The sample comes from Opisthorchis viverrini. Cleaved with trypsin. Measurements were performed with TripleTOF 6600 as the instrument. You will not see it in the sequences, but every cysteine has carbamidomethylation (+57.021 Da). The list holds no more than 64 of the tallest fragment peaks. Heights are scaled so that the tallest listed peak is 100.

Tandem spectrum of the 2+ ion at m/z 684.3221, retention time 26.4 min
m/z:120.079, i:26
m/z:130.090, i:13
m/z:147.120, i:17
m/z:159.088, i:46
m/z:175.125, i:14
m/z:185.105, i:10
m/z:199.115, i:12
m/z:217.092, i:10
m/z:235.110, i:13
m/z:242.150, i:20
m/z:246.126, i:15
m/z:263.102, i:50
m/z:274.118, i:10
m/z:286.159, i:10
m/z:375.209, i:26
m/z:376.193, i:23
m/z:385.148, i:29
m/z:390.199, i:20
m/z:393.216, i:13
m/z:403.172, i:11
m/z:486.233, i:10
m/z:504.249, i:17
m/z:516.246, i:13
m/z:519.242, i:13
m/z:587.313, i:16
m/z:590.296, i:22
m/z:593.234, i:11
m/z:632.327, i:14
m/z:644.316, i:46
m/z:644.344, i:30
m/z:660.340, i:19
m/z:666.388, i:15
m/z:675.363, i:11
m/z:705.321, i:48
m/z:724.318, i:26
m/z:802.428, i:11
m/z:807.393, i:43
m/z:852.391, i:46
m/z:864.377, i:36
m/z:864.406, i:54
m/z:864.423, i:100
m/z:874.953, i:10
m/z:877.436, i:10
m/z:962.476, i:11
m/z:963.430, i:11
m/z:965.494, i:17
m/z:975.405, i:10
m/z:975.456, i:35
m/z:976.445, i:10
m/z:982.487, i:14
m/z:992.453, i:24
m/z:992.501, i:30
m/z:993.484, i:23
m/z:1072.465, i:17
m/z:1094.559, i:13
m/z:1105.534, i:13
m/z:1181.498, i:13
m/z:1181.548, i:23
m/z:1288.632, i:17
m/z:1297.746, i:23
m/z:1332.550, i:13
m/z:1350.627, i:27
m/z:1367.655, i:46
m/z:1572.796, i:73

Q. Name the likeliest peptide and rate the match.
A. FDLQGYGPDDIK
Reliability: 0.99
Alternative assignments: none close

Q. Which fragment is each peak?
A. 120.079: F immonium, 235.110: a2, 263.102: b2, 376.193: b3, 486.233: b4-H2O, 504.249: b4, 587.313: y5, 644.316: y6, 724.318: b6, 807.393: y7, 864.406: y8, 975.405: b9-H2O, 975.456: y9-NH3, 992.453: y9, 1105.534: y10